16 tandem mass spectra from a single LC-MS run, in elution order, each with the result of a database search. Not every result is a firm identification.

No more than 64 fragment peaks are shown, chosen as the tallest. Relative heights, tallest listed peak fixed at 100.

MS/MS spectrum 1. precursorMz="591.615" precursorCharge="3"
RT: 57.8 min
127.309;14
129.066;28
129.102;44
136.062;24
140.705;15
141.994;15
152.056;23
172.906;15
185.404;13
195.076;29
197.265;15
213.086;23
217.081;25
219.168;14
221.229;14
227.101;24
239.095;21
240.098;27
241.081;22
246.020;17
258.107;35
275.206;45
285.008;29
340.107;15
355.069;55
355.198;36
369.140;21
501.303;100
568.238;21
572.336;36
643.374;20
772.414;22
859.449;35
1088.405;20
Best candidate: QEQEAEQASEAAPEKK (0.90)
Source protein: Uncharacterized protein (AFUA_1G13670, E9R0F1)
Protein positions: 225-240
Stretches of unproven order: Q1-E2, Q3-A8, P13-E14
Peak annotations: {"y1-H2O": 129.102, "internal-SE": 217.081, "internal-PE": 227.101, "b2-H2O": 240.098, "b2-NH3": 241.081, "b2": 258.107, "y2": 275.206, "internal-PEK": 355.198, "b3-NH3": 369.140, "y4": 501.303, "b5-H2O": 568.238, "y5": 572.336, "y6": 643.374, "y7": 772.414, "y8": 859.449}

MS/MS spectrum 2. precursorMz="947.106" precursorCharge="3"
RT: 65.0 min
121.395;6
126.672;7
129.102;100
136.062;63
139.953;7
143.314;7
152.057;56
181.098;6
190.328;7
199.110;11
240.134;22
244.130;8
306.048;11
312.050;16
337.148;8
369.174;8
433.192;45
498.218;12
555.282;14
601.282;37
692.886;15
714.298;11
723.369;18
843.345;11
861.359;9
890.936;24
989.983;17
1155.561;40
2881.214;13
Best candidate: EDKTEEEPTPAAEEKPEEAKPAPTES (0.60)
Peak annotations: {"internal-PAA": 240.134, "internal-PAAE": 369.174, "y4": 433.192, "internal-PAAEE": 498.218, "y6": 601.282, "b13^2+": 714.298, "b7-H2O": 843.345, "b7": 861.359, "y17^2+": 890.936, "y19^2+": 989.983, "y11": 1155.561}

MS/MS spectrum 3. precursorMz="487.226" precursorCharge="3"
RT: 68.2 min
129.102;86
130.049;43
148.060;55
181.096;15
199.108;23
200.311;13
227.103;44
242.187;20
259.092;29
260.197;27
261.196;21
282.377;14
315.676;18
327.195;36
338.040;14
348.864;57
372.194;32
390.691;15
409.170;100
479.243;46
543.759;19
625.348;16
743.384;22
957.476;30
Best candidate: KGGRATGDVDEPEE (0.90)
Source protein: Conidiation-specific protein (Con-10), putative (AFUA_6G03210, Q4WD20)
Protein positions: 70-83
Stretches of unproven order: K1-D8, V9-D10, P12-E13
Peak annotations: {"y1-H2O": 130.049, "y1": 148.060, "y2-H2O": 259.092, "b8^2+": 372.194, "b10^2+": 479.243, "b11^2+": 543.759, "b8": 743.384, "b10": 957.476}

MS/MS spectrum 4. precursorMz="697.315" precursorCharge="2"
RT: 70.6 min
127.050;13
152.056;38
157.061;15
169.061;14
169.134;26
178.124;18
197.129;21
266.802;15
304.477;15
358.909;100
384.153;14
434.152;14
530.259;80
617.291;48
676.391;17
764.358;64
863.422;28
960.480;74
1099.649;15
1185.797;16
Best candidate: GDSSSPVFSPNGDK (0.90)
Source protein: Dipeptidyl-peptidase 5 (AFUA_2G09030, P0C959)
Protein positions: 288-301
Stretches of unproven order: G1-S5, P10-K14
Peak annotations: {"internal-PV-CO": 169.134, "internal-PV": 197.129, "internal-PNGD": 384.153, "b5": 434.152, "y5": 530.259, "y6": 617.291, "y7": 764.358, "y8": 863.422, "y9": 960.480}

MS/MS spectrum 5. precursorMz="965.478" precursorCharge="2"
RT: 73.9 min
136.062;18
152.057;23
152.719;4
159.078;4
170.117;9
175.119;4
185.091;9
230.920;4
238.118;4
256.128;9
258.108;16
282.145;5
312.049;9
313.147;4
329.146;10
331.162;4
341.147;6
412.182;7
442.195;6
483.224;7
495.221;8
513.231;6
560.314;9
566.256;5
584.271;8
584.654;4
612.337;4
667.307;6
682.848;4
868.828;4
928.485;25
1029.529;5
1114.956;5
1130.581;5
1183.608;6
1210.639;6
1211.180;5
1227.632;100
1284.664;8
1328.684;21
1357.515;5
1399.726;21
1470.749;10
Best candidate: TTAGEAATPTTPAAETGLNR (0.99)
Source protein: PH domain protein (AFUA_6G07910, Q4WN20)
Protein positions: 489-508
Stretches of unproven order: T1-G4, P12-E15, T16-N19
Peak annotations: {"internal-TG": 159.078, "y1": 175.119, "b2-H2O": 185.091, "b3-H2O": 256.128, "internal-AGE": 258.108, "b4-H2O": 313.147, "internal-AGEA": 329.146, "b4": 331.162, "b5-H2O": 442.195, "b6-H2O": 513.231, "y5": 560.314, "b7-H2O": 584.271, "y9": 928.485, "y10": 1029.529, "y11": 1130.581, "y12": 1227.632, "y13": 1328.684, "y14": 1399.726, "y15": 1470.749}

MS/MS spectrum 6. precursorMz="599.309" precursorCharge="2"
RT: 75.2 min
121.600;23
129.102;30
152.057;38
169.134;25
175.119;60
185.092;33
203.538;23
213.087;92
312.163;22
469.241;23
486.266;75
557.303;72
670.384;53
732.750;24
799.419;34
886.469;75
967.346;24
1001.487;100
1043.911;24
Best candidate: VPDSELAPVDR (0.99)
Source protein: Tubulin alpha chain (AFUA_2G14990, Q4X021)
Protein positions: 365-375
Stretches of unproven order: V1-P2, S4-E5, P8-D10
Peak annotations: {"a2": 169.134, "y1": 175.119, "internal-PD-CO": 185.092, "internal-PD": 213.087, "y4-NH3": 469.241, "y4": 486.266, "y5": 557.303, "y6": 670.384, "y8": 886.469, "y9": 1001.487}

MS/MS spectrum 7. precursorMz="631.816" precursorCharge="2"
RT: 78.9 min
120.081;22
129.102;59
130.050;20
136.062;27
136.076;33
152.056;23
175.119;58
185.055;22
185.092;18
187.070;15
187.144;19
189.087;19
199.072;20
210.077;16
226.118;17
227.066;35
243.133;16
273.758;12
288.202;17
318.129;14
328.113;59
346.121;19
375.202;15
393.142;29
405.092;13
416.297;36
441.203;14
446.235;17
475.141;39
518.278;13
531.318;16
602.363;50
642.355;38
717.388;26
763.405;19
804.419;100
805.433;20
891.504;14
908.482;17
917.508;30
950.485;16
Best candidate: [Acetyl]-SDTLSDADKLR (0.50); else [Acetyl]-SDTLSDADKIR (0.50)
Leucine and isoleucine cannot be told apart here.
Peak annotations for the first candidate: {"b1": 130.050, "y1": 175.119, "internal-DA": 187.070, "b2-H2O": 227.066, "y2": 288.202, "a3": 318.129, "b3-H2O": 328.113, "b3": 346.121, "y3": 416.297, "y4": 531.318, "y5": 602.363, "y6": 717.388, "y7": 804.419, "y8": 917.508}

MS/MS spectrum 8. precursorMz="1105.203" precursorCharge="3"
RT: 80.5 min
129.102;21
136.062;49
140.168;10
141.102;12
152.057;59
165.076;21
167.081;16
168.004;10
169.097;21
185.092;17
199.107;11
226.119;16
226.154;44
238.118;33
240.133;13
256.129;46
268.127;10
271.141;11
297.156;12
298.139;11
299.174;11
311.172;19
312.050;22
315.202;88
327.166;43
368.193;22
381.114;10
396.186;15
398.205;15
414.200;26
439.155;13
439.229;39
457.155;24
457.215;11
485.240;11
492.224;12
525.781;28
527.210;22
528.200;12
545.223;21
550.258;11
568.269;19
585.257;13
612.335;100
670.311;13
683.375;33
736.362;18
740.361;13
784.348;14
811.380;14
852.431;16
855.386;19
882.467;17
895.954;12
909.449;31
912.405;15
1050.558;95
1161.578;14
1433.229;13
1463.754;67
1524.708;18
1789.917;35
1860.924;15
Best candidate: QTEDAPAAAGAEGANVAPSAAPTSQPAGAAAPAEPKA (0.90)
Source protein: Actin cytoskeleton protein (VIP1), putative (AFUA_2G10030, Q4X1G7)
Protein positions: 229-265
Stretches of unproven order: Q1-A5, P6-A8, A11-V16, P18-A21, P22-Q25, P26-A27, G28-A30, P32-E34, P35-A37
Peak annotations: {"internal-AP-CO": 141.102, "internal-PS-H2O": 167.081, "internal-AP": 169.097, "internal-PS": 185.092, "internal-PT": 199.107, "internal-QP": 226.119, "internal-PK": 226.154, "internal-APS-H2O": 238.118, "internal-APA": 240.133, "internal-APS": 256.129, "internal-AAAG": 271.141, "internal-QPA": 297.156, "internal-PAE": 298.139, "internal-APAA": 311.172, "y3": 315.202, "internal-APSA": 327.166, "internal-PAAAG": 368.193, "internal-PTSQ": 414.200, "internal-PAAAGA": 439.229, "b4-NH3": 457.155, "y12^2+": 525.781, "b5-H2O": 527.210, "b5-NH3": 528.200, "b5": 545.223, "y6": 612.335, "y7": 683.375, "b8": 784.348, "b9": 855.386, "y10": 882.467, "b10": 912.405, "y12": 1050.558, "y13-NH3": 1161.578, "y16": 1463.754, "b17": 1524.708, "y20": 1789.917, "y21": 1860.924}

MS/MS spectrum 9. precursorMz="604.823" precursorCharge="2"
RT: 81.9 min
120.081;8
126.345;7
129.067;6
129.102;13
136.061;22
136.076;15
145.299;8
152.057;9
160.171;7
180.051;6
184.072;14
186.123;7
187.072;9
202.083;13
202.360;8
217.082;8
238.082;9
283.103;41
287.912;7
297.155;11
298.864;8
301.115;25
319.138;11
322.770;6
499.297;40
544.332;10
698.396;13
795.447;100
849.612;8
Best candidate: [Acetyl]-GSNLPAQPNLR (0.99)
Source protein: Probable E3 ubiquitin-protein ligase hulA (hulA, Q4WTF3)
Protein positions: 2-12
Stretches of unproven order: G1-S2, A6-Q7, P8-R11
Peak annotations: {"internal-SN-H2O": 184.072, "b2": 187.072, "internal-SN": 202.083, "b3-H2O": 283.103, "internal-PAQ": 297.155, "b3": 301.115, "y4": 499.297, "y6": 698.396, "y7": 795.447}

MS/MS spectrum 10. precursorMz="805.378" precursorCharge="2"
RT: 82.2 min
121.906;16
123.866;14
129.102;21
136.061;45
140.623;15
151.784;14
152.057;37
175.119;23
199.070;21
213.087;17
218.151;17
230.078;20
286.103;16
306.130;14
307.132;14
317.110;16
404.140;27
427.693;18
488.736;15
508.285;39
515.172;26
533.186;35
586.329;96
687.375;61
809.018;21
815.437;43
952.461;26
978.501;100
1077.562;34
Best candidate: [Acetyl]-SSSNDVYQTPLNSR (0.90)
Source protein: Adenylosuccinate lyase (AFUA_2G11940, Q4X0X7)
Protein positions: 2-15
Stretches of unproven order: S1-D5, P10-S13
Peak annotations: {"y1": 175.119, "b2-H2O": 199.070, "internal-ND": 230.078, "b3-H2O": 286.103, "internal-SND": 317.110, "internal-SSND": 404.140, "b5-H2O": 515.172, "b5": 533.186, "y5": 586.329, "y6": 687.375, "y7": 815.437, "y8": 978.501, "y9": 1077.562}

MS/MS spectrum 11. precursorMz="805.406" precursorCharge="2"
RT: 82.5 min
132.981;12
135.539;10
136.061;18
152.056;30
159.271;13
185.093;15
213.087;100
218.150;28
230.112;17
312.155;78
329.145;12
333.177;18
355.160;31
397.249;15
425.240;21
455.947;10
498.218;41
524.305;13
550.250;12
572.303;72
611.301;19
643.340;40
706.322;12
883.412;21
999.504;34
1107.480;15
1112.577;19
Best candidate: ADPDVIVQEAPAADAK (0.90)
Source protein: Phosphatidylinositol transfer protein sfh5 (sfh5, Q4WEP0)
Protein positions: 409-424
Stretches of unproven order: A1-V5, V7-E9, P11-A13, A15-K16
Peak annotations: {"internal-DP-CO": 185.093, "internal-DP": 213.087, "y2": 218.150, "internal-PDV": 312.155, "internal-QEA": 329.145, "y3": 333.177, "internal-PAAD": 355.160, "internal-PDVI": 425.240, "b5": 498.218, "internal-PDVIV": 524.305, "y6": 572.303, "b6": 611.301, "y7": 643.340, "y9-NH3": 883.412, "y10": 999.504, "y11": 1112.577}

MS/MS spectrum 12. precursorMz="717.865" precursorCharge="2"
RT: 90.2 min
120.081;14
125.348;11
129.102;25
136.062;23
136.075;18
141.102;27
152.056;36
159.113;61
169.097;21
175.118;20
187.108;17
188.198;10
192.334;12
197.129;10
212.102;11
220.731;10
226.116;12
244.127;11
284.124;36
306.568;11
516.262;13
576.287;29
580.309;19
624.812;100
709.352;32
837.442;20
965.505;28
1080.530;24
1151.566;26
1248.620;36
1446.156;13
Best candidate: SVPADQKELYER (0.99)
Source protein: Probable mannosyl-oligosaccharide alpha-1,2-mannosidase 1B (mns1B, Q4WRZ5)
Protein positions: 375-386
Stretches of unproven order: S1-V2, L9-E11
Peak annotations: {"imm. Y": 136.075, "a2": 159.113, "b2-H2O": 169.097, "y1": 175.118, "b2": 187.108, "internal-VP": 197.129, "internal-PAD": 284.124, "y9^2+": 576.287, "y4": 580.309, "y10^2+": 624.812, "y5": 709.352, "y6": 837.442, "y7": 965.505, "y8": 1080.530, "y9": 1151.566, "y10": 1248.620}

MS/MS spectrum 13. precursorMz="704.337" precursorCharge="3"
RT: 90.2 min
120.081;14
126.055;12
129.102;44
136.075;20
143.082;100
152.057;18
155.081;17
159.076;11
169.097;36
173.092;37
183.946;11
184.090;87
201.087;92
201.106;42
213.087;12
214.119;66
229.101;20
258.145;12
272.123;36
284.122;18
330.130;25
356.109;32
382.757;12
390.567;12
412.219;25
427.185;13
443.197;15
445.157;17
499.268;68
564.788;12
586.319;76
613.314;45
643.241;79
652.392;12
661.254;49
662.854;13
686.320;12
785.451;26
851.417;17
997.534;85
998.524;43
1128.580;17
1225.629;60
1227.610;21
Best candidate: AAAEAEEDVPMPDAKPAAAEK (0.90)
Source protein: Heat shock protein (Sti1), putative (AFUA_7G01860, Q4WAM8)
Protein positions: 214-234
Stretches of unproven order: E4-D8, P12-D13, A14-K15, P16-K21
Peak annotations: {"y1-H2O": 129.102, "b2": 143.082, "internal-PA": 169.097, "internal-AE-CO": 173.092, "internal-AE": 201.087, "y4-NH3^2+": 201.106, "internal-PD": 213.087, "b3": 214.119, "internal-PM": 229.101, "y2-H2O": 258.145, "internal-AAE": 272.123, "internal-PDA": 284.122, "internal-EAE": 330.130, "internal-PDAK": 412.219, "internal-DVPM": 443.197, "internal-AEED": 445.157, "y10^2+": 499.268, "y11^2+": 564.788, "y6": 586.319, "y12^2+": 613.314, "y13^2+": 662.854, "y8": 785.451, "y10": 997.534, "y11": 1128.580, "y12": 1225.629}

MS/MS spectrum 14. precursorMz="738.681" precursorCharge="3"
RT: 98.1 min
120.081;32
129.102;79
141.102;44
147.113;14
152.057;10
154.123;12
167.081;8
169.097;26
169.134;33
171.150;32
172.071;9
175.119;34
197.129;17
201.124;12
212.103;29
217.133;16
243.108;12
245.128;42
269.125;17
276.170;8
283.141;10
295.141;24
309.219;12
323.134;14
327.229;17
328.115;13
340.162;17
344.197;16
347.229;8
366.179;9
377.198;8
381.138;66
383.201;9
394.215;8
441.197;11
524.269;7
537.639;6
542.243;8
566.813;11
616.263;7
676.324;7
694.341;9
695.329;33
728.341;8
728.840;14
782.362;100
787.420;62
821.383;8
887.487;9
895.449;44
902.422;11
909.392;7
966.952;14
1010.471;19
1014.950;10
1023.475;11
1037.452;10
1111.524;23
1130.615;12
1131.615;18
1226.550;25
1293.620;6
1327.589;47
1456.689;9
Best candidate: APNGASGGFKTDTDISGNFAMR (0.99)
Source protein: PAB1 binding protein (Pbp1), putative (AFUA_1G09630, Q4WTE0)
Protein positions: 124-145
Stretches of unproven order: A1-P2, S6-F9, G17-N18, A20-M21
Peak annotations: {"imm. F": 120.081, "a2": 141.102, "b2": 169.097, "internal-NG": 172.071, "y1": 175.119, "internal-IS": 201.124, "internal-PN": 212.103, "internal-NGA": 243.108, "internal-PNG": 269.125, "internal-FK": 276.170, "b3": 283.141, "b4-NH3": 323.134, "b4": 340.162, "y3": 377.198, "y4": 524.269, "y6": 695.329, "y13^2+": 728.341, "y13^2+ iso1": 728.840, "y7": 782.362, "y15-H2O^2+": 821.383, "y8": 895.449, "y17^2+": 902.422, "y9": 1010.471, "y20-NH3^2+": 1014.950, "y20^2+": 1023.475, "y10": 1111.524, "y11": 1226.550, "y12": 1327.589}

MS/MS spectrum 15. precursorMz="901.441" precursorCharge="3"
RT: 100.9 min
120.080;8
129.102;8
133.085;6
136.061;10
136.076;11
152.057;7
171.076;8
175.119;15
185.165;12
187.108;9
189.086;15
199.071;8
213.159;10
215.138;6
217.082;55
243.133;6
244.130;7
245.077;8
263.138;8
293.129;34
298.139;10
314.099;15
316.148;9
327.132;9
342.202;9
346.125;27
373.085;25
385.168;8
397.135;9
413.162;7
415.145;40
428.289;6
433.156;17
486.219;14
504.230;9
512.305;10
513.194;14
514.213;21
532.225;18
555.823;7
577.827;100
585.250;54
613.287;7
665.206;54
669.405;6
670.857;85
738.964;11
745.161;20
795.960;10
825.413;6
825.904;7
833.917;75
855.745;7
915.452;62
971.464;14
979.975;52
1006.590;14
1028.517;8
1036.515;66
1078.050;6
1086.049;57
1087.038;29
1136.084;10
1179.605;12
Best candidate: TDESVVIEYPNDADMPRTPIVQGR (0.99)
Source protein: D-arabinitol dehydrogenase ArbD, putative (AFUA_5G08900, Q4WUL7)
Protein positions: 65-88
Stretches of unproven order: T1-D2, P10-D12, A13-D14, P16-T18, P19-G23
Peak annotations: {"imm. Y": 136.076, "y1": 175.119, "internal-VI-CO": 185.165, "internal-SV": 187.108, "a2": 189.086, "b2-H2O": 199.071, "internal-VI": 213.159, "internal-IE-CO": 215.138, "b2": 217.082, "internal-IE": 243.133, "internal-DE": 245.077, "internal-ESV-H2O": 298.139, "internal-ESV": 316.148, "internal-PND": 327.132, "internal-VIE": 342.202, "b3": 346.125, "b4-H2O": 415.145, "b4": 433.156, "a5": 504.230, "y9^2+": 512.305, "internal-PNDAD": 513.194, "b5-H2O": 514.213, "b5": 532.225, "y10^2+": 577.827, "b6-H2O": 613.287, "y6": 669.405, "y12^2+": 670.857, "y15-NH3^2+": 825.413, "y15^2+": 833.917, "y16^2+": 915.452, "y17-NH3^2+": 971.464, "y17^2+": 979.975, "y18^2+": 1036.515, "y19^2+": 1086.049}

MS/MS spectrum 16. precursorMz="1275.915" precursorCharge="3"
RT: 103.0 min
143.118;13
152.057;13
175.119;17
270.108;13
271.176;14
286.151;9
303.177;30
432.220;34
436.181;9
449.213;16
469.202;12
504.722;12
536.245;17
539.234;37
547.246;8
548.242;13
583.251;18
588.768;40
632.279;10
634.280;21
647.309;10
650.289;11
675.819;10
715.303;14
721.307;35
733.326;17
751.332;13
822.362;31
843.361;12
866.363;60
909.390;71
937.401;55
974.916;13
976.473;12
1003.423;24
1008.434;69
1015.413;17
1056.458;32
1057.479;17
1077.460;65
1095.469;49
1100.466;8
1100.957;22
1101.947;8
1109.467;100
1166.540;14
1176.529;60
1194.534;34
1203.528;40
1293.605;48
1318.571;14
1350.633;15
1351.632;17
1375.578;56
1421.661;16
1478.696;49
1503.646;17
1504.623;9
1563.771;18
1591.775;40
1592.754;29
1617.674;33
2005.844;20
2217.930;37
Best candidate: QVTHSNTDAASVVGAGIPDGPSFNQGDFFSTSSDEQR (0.99)
Source protein: Cell wall protein, putative (AFUA_5G08180, Q4WUE6)
Protein positions: 37-73
Stretches of unproven order: Q1-A15, G16-I17, P18-D19, P21-F23, G26-D27
Peak annotations: {"y1": 175.119, "internal-PDG": 270.108, "y2-NH3": 286.151, "y2": 303.177, "y3": 432.220, "b4-NH3": 449.213, "b9-NH3^2+": 469.202, "b10-NH3^2+": 504.722, "b5-NH3": 536.245, "y4": 547.246, "b11-NH3^2+": 548.242, "y5": 634.280, "b13-NH3^2+": 647.309, "b6-NH3": 650.289, "b14-NH3^2+": 675.819, "y6": 721.307, "b7-NH3": 751.332, "y7": 822.362, "b8-NH3": 866.363, "y8": 909.390, "b9-NH3": 937.401, "y17^2+": 974.916, "y18^2+": 1003.423, "b10-NH3": 1008.434, "y9": 1056.458, "b11-NH3": 1095.469, "y20-H2O^2+": 1100.466, "y20-NH3^2+": 1100.957, "y20^2+": 1109.467, "y22^2+": 1194.534, "y10": 1203.528, "b13-NH3": 1293.605, "b14-NH3": 1350.633, "b14-NH3 iso1": 1351.632, "y12": 1375.578, "b15-NH3": 1421.661, "b16-NH3": 1478.696, "y13": 1503.646, "b17-NH3": 1591.775, "y14": 1617.674, "y18": 2005.844, "y20": 2217.930}

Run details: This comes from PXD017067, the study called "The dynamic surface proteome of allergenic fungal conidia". The study profiles surface-exposed and secreted proteins of allergenic fungal conidia by trypsin shaving, comparing the Aspergillus fumigatus surface proteome across growth temperatures and germination stages, and extends the comparison to Alternaria alternata, Penicillium rubens and Cladosporium herbarum. Experimental condition: strain: CEA10; material: resting conidia. The proteins underwent trypsin digestion. Run on Q Exactive.